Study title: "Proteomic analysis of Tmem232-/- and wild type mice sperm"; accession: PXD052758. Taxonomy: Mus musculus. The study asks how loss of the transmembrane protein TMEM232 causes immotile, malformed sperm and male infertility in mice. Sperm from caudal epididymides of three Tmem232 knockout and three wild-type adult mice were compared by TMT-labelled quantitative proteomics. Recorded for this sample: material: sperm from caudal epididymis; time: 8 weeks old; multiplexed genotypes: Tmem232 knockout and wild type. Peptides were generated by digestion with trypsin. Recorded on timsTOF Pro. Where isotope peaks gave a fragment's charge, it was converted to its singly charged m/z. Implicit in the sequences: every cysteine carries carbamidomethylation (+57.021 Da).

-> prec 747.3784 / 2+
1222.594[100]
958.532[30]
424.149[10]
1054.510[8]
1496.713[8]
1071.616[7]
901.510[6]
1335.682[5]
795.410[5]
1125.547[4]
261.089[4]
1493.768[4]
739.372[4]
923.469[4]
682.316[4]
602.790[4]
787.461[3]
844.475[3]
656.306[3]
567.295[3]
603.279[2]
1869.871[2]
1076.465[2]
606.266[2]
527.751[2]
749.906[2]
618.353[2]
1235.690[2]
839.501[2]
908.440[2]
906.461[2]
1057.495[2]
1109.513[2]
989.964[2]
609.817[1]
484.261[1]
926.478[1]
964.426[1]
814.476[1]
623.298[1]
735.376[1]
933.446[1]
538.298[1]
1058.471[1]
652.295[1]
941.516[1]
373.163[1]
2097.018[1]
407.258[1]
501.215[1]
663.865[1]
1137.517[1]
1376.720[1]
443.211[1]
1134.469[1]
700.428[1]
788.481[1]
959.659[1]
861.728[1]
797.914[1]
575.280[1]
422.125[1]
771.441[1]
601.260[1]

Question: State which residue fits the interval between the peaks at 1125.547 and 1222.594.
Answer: Delta = 97.047; match: proline (P) (residue mass 97.053).

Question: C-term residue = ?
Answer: K, lysine.

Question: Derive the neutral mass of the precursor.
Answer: From (m/z − 1.00728) × 2 we get 1492.742 Da.

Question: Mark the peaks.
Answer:
407.26 y3+ +FIK
567.30 y4+ +C
682.32 y5+ +D
795.41 y6+ +L
923.47 y7+ +Q
1054.51 y8+ +M
527.75 y8++
1125.55 y9+ +A
1222.59 y10+ +P
1335.68 y11+ +I
602.79 y10-H2O++
603.28 y10-NH3++
656.31 internal-PAMQLD

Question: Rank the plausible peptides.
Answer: SAIPAMQLDCFIK (confidence 99%)